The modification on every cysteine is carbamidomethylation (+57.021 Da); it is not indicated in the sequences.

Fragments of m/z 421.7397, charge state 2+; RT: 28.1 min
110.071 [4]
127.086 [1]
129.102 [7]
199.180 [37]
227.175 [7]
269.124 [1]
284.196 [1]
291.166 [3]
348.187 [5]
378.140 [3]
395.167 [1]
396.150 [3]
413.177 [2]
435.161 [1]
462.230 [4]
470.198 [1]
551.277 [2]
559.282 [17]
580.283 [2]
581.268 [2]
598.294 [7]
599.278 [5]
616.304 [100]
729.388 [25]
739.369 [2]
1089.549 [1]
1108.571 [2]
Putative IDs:
1. IIGPNGSGK, 0.99
Calculated monoisotopic mass: 841.4658 Da | Precursor error: -1.1 ppm | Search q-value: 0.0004
Peak annotations:
110.071 [4] <?>
127.086 [1] <?>
129.102 [7] <y1-H2O+>
199.180 [37] <a2+>
227.175 [7] <b2+>
269.124 [1] <int(GPN)>
284.196 [1] <b3+>
291.166 [3] <y3+>
348.187 [5] <y4+>
378.140 [3] <?>
395.167 [1] <?>
396.150 [3] <?>
413.177 [2] <int(PNGSG)>
435.161 [1] <?>
462.230 [4] <y5+>
470.198 [1] <?>
551.277 [2] <?>
559.282 [17] <y6+>
580.283 [2] <?>
581.268 [2] <?>
598.294 [7] <y7-H2O+>
599.278 [5] <y7-NH3+>
616.304 [100] <y7+>
729.388 [25] <y8+>
739.369 [2] <?>
1089.549 [1] <?>
1108.571 [2] <?>

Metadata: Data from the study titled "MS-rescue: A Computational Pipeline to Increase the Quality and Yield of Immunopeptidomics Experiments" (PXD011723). Biological source: Homo sapiens. Keep in mind that nobody digested this sample with a protease before measuring it. Mass spectrometer: Orbitrap Fusion Lumos.